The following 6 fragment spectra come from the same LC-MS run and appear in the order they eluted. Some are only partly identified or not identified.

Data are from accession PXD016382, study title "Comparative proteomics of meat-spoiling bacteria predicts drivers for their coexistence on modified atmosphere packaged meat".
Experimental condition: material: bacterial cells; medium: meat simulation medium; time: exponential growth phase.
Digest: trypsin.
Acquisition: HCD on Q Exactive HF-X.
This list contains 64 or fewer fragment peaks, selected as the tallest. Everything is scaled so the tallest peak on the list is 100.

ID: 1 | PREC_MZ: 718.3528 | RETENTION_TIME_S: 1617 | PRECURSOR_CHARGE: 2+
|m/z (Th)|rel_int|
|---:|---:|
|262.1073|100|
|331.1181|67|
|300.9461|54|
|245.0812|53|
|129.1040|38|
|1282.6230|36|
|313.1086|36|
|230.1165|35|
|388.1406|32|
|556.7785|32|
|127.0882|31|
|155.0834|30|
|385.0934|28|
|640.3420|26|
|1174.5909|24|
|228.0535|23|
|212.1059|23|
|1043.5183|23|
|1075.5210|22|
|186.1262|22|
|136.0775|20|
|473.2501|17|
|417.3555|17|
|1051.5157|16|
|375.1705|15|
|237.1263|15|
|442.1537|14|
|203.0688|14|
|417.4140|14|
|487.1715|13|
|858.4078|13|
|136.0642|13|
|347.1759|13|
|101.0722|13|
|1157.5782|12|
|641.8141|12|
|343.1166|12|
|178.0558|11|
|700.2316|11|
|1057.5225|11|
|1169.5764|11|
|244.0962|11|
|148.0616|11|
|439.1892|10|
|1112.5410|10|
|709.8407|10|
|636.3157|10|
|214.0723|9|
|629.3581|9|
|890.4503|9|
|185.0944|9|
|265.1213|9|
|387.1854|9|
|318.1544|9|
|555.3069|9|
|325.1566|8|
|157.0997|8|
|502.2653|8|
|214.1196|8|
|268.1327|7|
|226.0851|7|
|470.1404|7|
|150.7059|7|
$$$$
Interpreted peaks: none made
Putative IDs: unassigned

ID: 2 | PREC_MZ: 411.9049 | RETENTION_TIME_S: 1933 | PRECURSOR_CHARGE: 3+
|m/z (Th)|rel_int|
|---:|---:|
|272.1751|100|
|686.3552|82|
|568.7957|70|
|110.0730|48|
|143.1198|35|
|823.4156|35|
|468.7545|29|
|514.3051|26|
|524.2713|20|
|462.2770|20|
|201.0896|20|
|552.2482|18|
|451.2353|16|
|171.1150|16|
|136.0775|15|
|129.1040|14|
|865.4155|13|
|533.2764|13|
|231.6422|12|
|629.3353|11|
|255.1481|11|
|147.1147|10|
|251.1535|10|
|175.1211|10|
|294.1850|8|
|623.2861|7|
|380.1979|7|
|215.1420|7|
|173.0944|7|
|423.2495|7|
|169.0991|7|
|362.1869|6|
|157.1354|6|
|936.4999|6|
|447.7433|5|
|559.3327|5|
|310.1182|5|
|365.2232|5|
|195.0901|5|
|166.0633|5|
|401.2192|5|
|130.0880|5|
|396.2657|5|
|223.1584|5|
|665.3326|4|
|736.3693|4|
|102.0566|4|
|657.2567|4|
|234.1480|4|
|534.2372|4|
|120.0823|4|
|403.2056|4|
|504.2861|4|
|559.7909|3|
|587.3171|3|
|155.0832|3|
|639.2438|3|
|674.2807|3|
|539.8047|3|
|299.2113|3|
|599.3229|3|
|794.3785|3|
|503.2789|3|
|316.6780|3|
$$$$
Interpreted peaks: 147.1147 (y1), 234.1480 (y2), 299.2113 (b3), 396.2657 (b4), 559.3327 (b5), 129.1040 (y1-H2O), 130.0880 (y1-NH3), 587.3171 (y5-NH3), 102.0566 (imm(E)), 136.0775 (imm(Y))
Putative IDs:
- KVAPYAQELSK: likely, 65%
- none of these: long shot, 35%

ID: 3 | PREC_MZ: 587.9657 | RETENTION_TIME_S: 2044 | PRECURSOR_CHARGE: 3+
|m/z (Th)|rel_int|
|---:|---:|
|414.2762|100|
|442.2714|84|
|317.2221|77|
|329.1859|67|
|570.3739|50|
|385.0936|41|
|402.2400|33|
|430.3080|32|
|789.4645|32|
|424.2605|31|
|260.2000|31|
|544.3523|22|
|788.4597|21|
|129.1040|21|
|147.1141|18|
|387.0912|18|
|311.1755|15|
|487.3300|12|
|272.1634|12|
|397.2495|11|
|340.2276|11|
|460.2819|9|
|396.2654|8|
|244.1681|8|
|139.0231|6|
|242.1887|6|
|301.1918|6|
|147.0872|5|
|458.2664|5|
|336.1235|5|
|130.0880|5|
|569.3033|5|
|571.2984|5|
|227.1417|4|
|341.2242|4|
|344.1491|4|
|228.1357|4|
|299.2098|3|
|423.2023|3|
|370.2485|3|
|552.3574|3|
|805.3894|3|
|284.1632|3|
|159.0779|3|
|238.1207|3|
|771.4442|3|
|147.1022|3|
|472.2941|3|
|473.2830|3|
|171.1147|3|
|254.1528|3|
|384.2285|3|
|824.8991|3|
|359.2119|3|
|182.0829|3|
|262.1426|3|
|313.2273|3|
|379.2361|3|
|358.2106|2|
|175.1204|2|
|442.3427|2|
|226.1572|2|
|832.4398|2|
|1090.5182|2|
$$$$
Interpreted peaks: 147.1141 (y1), 262.1426 (y2), 458.2664 (y4), 805.3894 (y7), 1090.5182 (y10), 824.8991 (y15^2), 228.1357 (b2), 129.1040 (y1-H2O), 130.0880 (y1-NH3), 571.2984 (y5-H2O)
Putative IDs:
- INGHHIGEVSEMPVDK: very likely, 85%
- none of these: long shot, 15%
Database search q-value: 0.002

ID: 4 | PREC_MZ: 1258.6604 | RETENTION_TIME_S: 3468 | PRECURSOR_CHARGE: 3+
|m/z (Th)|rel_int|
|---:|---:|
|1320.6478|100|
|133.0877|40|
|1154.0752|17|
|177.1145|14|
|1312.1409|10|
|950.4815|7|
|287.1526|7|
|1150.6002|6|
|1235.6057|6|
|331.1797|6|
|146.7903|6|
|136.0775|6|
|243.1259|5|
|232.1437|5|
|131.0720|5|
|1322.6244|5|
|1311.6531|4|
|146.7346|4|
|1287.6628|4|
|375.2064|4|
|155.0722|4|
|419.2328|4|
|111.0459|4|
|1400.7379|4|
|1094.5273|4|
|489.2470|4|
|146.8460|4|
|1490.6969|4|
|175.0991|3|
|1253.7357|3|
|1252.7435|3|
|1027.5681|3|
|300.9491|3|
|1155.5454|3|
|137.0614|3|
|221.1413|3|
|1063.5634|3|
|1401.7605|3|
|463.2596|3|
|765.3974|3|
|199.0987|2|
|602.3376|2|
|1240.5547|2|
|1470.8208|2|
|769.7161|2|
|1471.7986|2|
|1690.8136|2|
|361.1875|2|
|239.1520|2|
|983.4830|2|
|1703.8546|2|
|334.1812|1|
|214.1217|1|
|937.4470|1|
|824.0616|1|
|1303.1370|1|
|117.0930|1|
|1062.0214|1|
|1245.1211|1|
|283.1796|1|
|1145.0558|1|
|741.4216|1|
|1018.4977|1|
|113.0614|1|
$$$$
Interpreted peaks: none made
Putative IDs: not identified

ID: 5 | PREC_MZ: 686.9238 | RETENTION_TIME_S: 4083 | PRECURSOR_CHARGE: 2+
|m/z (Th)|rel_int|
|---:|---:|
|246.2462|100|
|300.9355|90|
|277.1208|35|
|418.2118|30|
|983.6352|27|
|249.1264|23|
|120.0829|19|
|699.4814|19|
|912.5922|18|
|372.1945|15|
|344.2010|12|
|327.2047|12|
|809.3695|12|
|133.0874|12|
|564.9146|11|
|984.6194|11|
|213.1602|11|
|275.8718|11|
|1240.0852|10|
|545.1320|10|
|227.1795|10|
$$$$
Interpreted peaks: 699.4814 (y6), 912.5922 (y8), 983.6352 (y9), 277.1208 (b2), 372.1945 (b3-H2O), 249.1264 (a2), 327.2047 (int. NVL), 120.0829 (imm(F))
Putative IDs:
- EFIANVLNVLIK: very likely, 90%
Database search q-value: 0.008

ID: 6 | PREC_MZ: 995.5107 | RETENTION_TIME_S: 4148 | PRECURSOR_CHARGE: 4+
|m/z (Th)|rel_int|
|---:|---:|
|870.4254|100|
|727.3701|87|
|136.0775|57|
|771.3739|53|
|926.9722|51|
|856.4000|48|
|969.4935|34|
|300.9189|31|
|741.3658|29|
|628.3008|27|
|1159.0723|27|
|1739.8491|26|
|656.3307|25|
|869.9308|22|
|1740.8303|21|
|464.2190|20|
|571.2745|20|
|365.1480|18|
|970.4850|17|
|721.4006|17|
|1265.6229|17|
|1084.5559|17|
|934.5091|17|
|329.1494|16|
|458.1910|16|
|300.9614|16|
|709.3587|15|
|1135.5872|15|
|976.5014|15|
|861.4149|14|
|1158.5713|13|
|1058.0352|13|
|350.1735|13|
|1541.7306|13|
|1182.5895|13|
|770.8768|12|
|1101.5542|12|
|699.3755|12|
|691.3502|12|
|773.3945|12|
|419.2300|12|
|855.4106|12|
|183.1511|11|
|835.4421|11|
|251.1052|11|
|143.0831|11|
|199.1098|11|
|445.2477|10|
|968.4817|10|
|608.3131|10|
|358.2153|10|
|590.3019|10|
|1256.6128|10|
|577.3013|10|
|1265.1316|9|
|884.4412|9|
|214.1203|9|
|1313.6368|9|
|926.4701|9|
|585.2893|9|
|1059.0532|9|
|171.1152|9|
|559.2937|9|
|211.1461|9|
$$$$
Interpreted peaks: 419.2300 (y4), 741.3658 (y8), 855.4106 (y9), 968.4817 (y10), 143.0831 (b2), 214.1203 (b3), 329.1494 (b4), 458.1910 (b5), 571.2745 (b6), 628.3008 (b7), 727.3701 (b8), 1084.5559 (b11), 709.3587 (b8-H2O), 699.3755 (a8), 350.1735 (int. SYV), 358.2153 (int. PLF), 365.1480 (int. NSY), 445.2477 (int. PLFS), 464.2190 (int. NSYV), 608.3131 (int. PLFSY), 721.4006 (int. PLFSYL), 136.0775 (imm(Y))
Putative IDs:
- AAADELGVPLFSYLGGANSYVLPTPM(+15.99)M(+15.99)NVINGGAHSANK: very likely, 90%
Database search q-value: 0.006